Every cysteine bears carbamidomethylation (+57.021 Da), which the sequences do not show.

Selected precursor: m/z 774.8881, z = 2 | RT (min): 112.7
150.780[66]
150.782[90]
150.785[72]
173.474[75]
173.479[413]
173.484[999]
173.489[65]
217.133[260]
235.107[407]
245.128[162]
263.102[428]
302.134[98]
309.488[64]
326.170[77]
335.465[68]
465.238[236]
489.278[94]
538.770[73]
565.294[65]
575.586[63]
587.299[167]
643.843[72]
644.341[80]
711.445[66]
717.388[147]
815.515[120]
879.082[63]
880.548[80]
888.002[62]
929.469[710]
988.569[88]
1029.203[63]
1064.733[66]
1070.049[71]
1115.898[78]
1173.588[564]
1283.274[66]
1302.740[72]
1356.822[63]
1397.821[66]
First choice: DFLPFPDLDQSVR
Chance of being right: 0.99
PTMs: none; Formula: C71H105N17O22; Monoisotopic mass: 1547.7620 Da; Error: -0.2 ppm; Matched intensity: 52%; Bonds covered: 6 of 12; Protein: Carbonic anhydrase (E9NQ93); Residues: 120-132; Order taken from the database: D1-F2, P6-D7, L8-D9, Q10-R13
Matched peaks:
150.780[66] ?
150.782[90] ?
150.785[72] ?
173.474[75] ?
173.479[413] ?
173.484[999] ?
173.489[65] ?
217.133[260] internal PF-CO
235.107[407] a2
245.128[162] internal PF
263.102[428] b2
302.134[98] ?
309.488[64] ?
326.170[77] internal PDL
335.465[68] ?
465.238[236] y8^2
489.278[94] y4
538.770[73] y9^2
565.294[65] ?
575.586[63] ?
587.299[167] y10^2
643.843[72] y11^2
644.341[80] y11^2 13C
711.445[66] ?
717.388[147] y6
815.515[120] ?
879.082[63] ?
880.548[80] ?
888.002[62] ?
929.469[710] y8
988.569[88] ?
1029.203[63] ?
1064.733[66] ?
1070.049[71] ?
1115.898[78] ?
1173.588[564] y10
1283.274[66] ?
1302.740[72] ?
1356.822[63] ?
1397.821[66] ?

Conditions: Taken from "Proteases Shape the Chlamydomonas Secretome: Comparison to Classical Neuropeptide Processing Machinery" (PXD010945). Species of origin: Chlamydomonas reinhardtii. Sample conditions: material: soluble secretome of mating gametes; extract: SDS-PAGE gel slice, tryptic digest. Enzyme: trypsin. Setup: Orbitrap Fusion, HCD.